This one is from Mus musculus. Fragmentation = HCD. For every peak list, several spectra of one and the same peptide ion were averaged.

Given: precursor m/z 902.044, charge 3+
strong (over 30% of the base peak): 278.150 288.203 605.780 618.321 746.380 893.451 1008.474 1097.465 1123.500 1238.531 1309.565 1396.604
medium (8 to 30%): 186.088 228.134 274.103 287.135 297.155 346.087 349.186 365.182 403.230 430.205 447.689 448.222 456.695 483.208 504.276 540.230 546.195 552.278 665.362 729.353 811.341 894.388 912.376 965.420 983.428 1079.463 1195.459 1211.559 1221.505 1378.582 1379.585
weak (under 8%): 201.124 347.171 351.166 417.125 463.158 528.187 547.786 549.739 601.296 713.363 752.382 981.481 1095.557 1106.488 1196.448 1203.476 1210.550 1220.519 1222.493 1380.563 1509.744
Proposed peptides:
1. T(+79.97)PPST(+79.97)PPATANLSADDDFQNTDLR - 0.75
2. TPPS(+79.97)T(+79.97)PPATANLSADDDFQNTDLR - 0.15
3. T(+79.97)PPS(+79.97)TPPATANLSADDDFQNTDLR - 0.05
Protein match: Deoxynucleoside triphosphate triphosphohydrolase SAMHD1 (Samhd1, Q60710); Location: 52-75; Protein's organism: Mus musculus
Marked peaks, assuming the first:
288.203,y2
403.230,y3
504.276,y4
618.321,y5
746.380,y6
893.451,y7
1008.474,y8
1123.500,y9
1238.531,y10
1309.565,y11
1396.604,y12
463.158,b4
601.296,y5-NH3
729.353,y6-NH3
1220.519,y10-H2O
1221.505,y10-NH3
278.150,b3-H3PO4
365.182,b4-H3PO4
546.195,b5-H3PO4
811.341,b8-H3PO4
983.428,b10-H3PO4
1097.465,b11-H3PO4
1210.550,b12-H3PO4
186.088,AN internal
201.124,LS internal
228.134,NL internal
274.103,SAD internal
287.135,TAN internal
346.087,DDD internal
417.125,ADDD internal
552.278,PPATAN internal
1222.493,y10-NH3 isotope